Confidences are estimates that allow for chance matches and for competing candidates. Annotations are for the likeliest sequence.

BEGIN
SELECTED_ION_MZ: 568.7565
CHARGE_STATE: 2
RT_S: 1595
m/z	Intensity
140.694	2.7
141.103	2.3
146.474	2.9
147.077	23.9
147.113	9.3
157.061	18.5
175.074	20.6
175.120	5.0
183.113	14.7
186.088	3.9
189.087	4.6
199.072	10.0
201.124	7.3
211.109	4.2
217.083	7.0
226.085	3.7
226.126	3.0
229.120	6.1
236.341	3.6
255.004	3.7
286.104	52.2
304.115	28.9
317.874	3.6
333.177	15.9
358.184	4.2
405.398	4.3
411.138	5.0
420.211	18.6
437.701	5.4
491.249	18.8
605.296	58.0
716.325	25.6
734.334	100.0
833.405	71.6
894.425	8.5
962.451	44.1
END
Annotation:
| m/z | ion |
|---|---|
| 147.11 | y1 |
| 333.18 | y3 |
| 420.21 | y4 |
| 491.25 | y5 |
| 605.30 | y6 |
| 734.33 | y7 |
| 833.41 | y8 |
| 962.45 | y9 |
| 175.07 | b2 |
| 304.12 | b3 |
| 716.33 | y7-H2O |
| 157.06 | b2-H2O |
| 286.10 | b3-H2O |
| 147.08 | a2 |
| 186.09 | int NA |
| 189.09 | int SE-CO |
| 199.07 | int SE-H2O |
| 201.12 | int EV-CO |
| 211.11 | int EV-H2O |
| 217.08 | int SE |
| 229.12 | int EV |
Shortlist:
* SSEVENASGEK, confident, 99%
Mods: none | Calculated monoisotopic mass: 1135.4993 Da | Precursor error: -0.8 ppm | Share of listed intensity explained: 88% | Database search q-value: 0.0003 | Residues whose order the peaks leave open: G9-E10

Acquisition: The sample analysed here came from Arabidopsis thaliana. The enzyme used for digestion was trypsin.